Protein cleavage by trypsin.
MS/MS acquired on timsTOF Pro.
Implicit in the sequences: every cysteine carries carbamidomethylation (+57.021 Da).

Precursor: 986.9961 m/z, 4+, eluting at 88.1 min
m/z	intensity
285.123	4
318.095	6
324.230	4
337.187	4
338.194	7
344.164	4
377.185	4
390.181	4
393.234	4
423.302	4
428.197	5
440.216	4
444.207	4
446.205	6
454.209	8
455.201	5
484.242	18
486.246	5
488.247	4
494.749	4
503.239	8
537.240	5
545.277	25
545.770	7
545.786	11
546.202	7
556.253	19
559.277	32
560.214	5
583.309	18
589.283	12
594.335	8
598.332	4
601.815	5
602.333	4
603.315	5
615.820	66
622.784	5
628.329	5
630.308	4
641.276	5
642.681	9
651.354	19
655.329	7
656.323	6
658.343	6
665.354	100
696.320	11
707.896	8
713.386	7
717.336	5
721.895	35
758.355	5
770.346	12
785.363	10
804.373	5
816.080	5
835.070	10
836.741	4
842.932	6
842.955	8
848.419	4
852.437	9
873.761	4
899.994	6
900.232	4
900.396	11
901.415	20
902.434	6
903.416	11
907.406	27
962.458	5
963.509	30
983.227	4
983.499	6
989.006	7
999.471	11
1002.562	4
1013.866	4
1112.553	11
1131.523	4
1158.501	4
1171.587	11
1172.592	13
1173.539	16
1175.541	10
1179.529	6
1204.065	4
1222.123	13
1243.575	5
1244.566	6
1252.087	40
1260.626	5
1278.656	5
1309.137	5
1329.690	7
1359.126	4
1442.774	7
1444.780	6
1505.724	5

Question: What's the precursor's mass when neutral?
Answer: Neutral mass = 4 × (m/z − 1.00728) = 3943.955 Da.

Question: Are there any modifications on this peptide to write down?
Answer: Yes, the peptide carries acetylation on the N-terminus.

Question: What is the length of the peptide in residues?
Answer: 36 residues.

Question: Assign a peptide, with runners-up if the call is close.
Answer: [Acetyl]-TFHQVDHPLLVIPGSIEVSDDVLFANASPSQSHMSK, probability 99%

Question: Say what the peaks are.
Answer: [(589.28, "y5"), (717.34, "y6"), (804.37, "y7"), (901.42, "y8"), (1173.54, "y11"), (1244.57, "y12"), (622.78, "y12²⁺"), (696.32, "y13²⁺"), (1131.52, "y21²⁺"), (1252.09, "y24²⁺"), (835.07, "y24³⁺"), (428.20, "b3"), (556.25, "b4"), (655.33, "b5"), (770.35, "b6"), (907.41, "b7"), (454.21, "b7²⁺"), (559.28, "b9²⁺"), (615.82, "b10²⁺"), (1329.69, "b11"), (665.35, "b11²⁺"), (1442.77, "b12"), (721.90, "b12²⁺"), (963.51, "b17²⁺"), (642.68, "b17³⁺"), (1171.59, "b21²⁺"), (484.24, "y4-H2O"), (1243.58, "y24-NH3²⁺"), (713.39, "b12-NH3²⁺"), (318.10, "SDD internal"), (324.23, "PLL internal"), (537.24, "PSQSH internal"), (583.31, "PGSIEV internal")]